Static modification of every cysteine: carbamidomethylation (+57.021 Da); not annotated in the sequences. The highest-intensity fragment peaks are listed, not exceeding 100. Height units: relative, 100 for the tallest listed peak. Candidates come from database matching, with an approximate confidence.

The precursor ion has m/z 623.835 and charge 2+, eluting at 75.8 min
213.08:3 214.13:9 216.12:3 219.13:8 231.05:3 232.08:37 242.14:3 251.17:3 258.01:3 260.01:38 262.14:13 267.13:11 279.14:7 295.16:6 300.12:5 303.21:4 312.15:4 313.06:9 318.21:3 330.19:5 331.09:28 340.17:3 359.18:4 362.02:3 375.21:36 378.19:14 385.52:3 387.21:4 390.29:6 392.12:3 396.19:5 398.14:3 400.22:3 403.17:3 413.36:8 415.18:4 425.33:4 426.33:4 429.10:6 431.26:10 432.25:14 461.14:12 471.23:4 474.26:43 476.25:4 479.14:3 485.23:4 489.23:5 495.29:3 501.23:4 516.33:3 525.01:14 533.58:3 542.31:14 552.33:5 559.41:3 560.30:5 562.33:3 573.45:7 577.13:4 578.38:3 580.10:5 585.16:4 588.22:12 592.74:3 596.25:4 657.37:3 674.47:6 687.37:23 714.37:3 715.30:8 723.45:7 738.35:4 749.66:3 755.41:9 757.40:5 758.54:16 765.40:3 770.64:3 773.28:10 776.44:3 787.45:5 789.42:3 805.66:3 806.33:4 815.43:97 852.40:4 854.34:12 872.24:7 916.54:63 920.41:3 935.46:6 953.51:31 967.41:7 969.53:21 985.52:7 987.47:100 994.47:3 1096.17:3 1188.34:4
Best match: CVATGANVVLSR
Confidence in the match: 99%
Modified residues: only the fixed ones
Calculated mass: 1245.6500 Da
Backbone bonds with an ion: 9 of 11
From protein: T-complex protein 1 subunit eta (CGC20_14800, A0A3Q8IFF2)
Species: Leishmania donovani
Neutral mass: 1245.655 Da
Order not fixed by the main ion series: C1-V2, S11-R12
Ions assigned: 232.08 (a2); 242.14 (b2-H2O); 260.01 (b2); 262.14 (y2); 313.06 (b3-H2O); 331.09 (b3); 375.21 (y3); 432.25 (b4); 461.14 (a5); 471.23 (b5-H2O); 474.26 (y4); 489.23 (b5); 542.31 (b6-H2O); 560.30 (b6); 573.45 (y5); 687.37 (y6); 755.41 (b8-H2O); 758.54 (y7); 773.28 (b8); 815.43 (y8); 854.34 (b9-H2O); 916.54 (y9); 967.41 (b10-H2O); 969.53 (y10-H2O); 985.52 (b10); 987.47 (y10)

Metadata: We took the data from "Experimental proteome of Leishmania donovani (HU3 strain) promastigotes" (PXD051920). This one is from Leishmania donovani. Recorded for this sample: strain: HU3; material: promastigote cells; time: mid-logarithmic growth phase; medium: RPMI with 10% fetal bovine serum and hemin. Proteolysis was carried out with trypsin. The mass spectrometer used for acquisition was LTQ Orbitrap Velos. Fragment m/z values are accurate only to about 0.5.